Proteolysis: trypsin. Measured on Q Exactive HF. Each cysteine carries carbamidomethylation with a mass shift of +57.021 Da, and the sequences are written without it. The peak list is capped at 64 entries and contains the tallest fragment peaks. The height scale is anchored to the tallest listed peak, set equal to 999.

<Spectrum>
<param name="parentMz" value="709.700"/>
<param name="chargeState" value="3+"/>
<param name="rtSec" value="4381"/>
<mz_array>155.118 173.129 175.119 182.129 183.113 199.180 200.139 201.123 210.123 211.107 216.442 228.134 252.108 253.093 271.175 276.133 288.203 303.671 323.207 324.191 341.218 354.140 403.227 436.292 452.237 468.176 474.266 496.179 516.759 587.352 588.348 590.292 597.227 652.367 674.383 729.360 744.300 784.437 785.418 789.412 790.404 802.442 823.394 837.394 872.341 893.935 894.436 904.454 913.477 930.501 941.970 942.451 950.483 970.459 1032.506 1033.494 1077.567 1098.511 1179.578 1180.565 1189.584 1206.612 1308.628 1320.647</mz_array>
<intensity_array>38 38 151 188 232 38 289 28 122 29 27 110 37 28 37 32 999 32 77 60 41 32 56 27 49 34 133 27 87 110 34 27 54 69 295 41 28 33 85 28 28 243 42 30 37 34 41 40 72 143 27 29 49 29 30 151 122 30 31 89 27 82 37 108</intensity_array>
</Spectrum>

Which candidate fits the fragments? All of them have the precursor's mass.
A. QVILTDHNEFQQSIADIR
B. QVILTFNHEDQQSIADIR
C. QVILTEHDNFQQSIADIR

The peptide is QVILTDHNEFQQSIADIR (A). Ion types: b and y; matched: 17 for A, 13 for B and 14 for C.

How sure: 99%
Peak labels: 288.203: y2, 674.383: y6, 200.139: a2, 802.442: y7, 183.113: internal-SI-18, 1033.494: b9-17, 175.119: y1, 930.501: y8, 474.266: y4, 1077.567: y9, 210.123: b2-18, 587.352: y5, 228.134: b2, 1320.647: y11, 1180.565: b10-17, 516.759: b9-18^2+, 785.418: y7-17, 1206.612: y10, 323.207: b3-18, 913.477: y8-17, 652.367: b6-18, 324.191: b3-17, 403.227: y3, 452.237: b8-18^2+, 950.483: y16^2+, 894.436: y15^2+ iso1, 341.218: b3, 729.360: y12^2+, 904.454: b8-17, 173.129: internal-SI-28, 1308.628: b11-17, 252.108: internal-HN, 271.175: y2-17, 893.935: y15^2+, 784.437: y7-18, 354.140: internal-TDH, 276.133: internal-FQ, 1179.578: b10-18, 1032.506: b9-18, 837.394: y14^2+, 211.107: b2-17, 253.093: internal-DH, 790.404: b7-17, 201.123: internal-SI, 496.179: internal-DHNE, 941.970: y16-17^2+, 436.292: b4-18, 1189.584: y10-17, 590.292: b10-18^2+